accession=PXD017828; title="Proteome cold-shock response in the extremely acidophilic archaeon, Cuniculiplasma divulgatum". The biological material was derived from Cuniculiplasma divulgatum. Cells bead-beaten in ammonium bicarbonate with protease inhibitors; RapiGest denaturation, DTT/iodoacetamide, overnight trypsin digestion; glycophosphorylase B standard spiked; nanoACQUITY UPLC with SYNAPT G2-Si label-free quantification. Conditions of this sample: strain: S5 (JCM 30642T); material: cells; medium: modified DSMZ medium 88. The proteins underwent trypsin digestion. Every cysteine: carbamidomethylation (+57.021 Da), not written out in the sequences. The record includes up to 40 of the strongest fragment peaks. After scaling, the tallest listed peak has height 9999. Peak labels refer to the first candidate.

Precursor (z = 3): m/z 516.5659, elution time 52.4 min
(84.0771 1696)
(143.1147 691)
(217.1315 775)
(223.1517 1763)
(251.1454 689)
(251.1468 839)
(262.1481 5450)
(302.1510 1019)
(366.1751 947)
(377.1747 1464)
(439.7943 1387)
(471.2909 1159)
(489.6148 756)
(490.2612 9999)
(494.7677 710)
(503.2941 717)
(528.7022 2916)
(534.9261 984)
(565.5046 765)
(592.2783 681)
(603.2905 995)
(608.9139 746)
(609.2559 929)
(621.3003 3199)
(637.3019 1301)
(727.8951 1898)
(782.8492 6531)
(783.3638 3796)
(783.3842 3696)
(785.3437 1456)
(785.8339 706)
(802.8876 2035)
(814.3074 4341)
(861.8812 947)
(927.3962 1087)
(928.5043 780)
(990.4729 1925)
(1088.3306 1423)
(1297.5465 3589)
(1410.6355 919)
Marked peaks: y2 262.15; y3 377.17; y4 490.26; y5 621.30; y11 1297.55; y12 1410.64; b2 251.15; b3 366.18; b7 814.31; b8 927.40; y5-H2O 603.29; y5-H2O++ 302.15; a2 223.15
Top candidate: HLDMDSDIMIDSR, 99%
PTMs: none
Error: +0.2 ppm
Explained intensity: 46%
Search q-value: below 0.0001
Measured neutral mass: 1546.676 Da
Order not shown by the fragments: M4-D7, S12-R13